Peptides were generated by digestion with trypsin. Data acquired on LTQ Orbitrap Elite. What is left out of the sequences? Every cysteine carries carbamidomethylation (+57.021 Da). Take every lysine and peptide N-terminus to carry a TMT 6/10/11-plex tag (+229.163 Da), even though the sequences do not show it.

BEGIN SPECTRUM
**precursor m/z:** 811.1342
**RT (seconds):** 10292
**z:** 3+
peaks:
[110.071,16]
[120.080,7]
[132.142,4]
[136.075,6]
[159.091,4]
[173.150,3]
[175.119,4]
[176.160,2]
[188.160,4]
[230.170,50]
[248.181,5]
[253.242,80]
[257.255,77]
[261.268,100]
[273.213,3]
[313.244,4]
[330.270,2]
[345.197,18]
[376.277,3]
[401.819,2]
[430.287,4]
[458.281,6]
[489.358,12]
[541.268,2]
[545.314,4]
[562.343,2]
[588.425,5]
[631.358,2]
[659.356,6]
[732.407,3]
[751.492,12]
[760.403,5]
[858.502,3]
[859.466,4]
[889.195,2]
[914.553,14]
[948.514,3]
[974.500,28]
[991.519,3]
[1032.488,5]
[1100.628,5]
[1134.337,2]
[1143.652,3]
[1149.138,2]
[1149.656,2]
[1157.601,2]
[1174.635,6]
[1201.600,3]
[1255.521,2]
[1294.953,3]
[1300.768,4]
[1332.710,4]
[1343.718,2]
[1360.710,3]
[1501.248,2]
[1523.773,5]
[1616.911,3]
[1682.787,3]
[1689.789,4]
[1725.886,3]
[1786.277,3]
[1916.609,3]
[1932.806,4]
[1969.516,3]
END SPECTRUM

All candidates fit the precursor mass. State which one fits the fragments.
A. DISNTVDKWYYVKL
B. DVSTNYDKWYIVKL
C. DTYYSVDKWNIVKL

It's A: DISNTVDKWYYVKL. Matches among the b and y ions: 12 for A, 3 for B and 3 for C.

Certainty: firm
Marked peaks: 136.075 Y immonium, 159.091 W immonium, 230.170 tag ion, 345.197 b1, 430.287 a2, 458.281 b2, 489.358 y2, 545.314 b3, 588.425 y3, 631.358 a4, 659.356 b4, 732.407 a5, 751.492 y4, 760.403 b5, 859.466 b6, 914.553 y5, 974.500 b7, 1100.628 y6